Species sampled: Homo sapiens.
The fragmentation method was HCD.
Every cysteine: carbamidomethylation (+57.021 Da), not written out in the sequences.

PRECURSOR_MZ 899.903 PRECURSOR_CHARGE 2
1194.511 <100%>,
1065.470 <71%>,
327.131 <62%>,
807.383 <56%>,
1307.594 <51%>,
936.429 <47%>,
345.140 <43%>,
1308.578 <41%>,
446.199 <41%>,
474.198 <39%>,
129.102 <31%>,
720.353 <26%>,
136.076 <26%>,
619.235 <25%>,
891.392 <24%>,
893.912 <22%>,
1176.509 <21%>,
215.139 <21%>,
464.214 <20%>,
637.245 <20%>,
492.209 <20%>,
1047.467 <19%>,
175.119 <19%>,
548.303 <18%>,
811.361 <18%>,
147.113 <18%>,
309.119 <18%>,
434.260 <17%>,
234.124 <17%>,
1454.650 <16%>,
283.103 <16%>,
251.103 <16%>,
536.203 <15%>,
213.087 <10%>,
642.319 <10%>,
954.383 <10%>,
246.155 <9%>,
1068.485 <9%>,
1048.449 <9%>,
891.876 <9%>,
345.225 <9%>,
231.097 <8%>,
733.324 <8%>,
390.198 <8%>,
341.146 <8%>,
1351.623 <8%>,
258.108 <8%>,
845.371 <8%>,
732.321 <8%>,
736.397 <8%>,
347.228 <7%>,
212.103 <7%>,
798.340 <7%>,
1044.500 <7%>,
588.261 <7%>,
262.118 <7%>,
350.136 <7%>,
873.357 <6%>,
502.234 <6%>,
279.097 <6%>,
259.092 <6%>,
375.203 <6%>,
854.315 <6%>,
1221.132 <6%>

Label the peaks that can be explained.
y1-H2O 129.102; y1 147.113; b2-H2O 213.087; b2 231.097; internal NF-CO 234.124; internal EE 259.092; internal NF 262.118; b3-H2O 327.131; b3 345.140; y3 347.228; internal NFL 375.203; y4 434.260; a4 464.214; b4-H2O 474.198; b4 492.209; y5 548.303; b5-NH3 588.261; y7 720.353; y8 807.383; b7-H2O 845.371; prec-NH3 2+ 891.392; y9 936.429; y10-H2O 1047.467; y10-NH3 1048.449; y10 1065.470; y11-H2O 1176.509; y11 1194.511; y12 1307.594; y13 1454.650

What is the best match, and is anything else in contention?
ETNFLEEESGDNSSLK
Certainty: almost certain

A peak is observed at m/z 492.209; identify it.
The peak at m/z 492.209 is the ion b4, which here means the first 4 residues (ETNF), charge 1+.

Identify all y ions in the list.
y1, y3, y4, y5, y7, y8, y9, y10, y11, y12 and y13.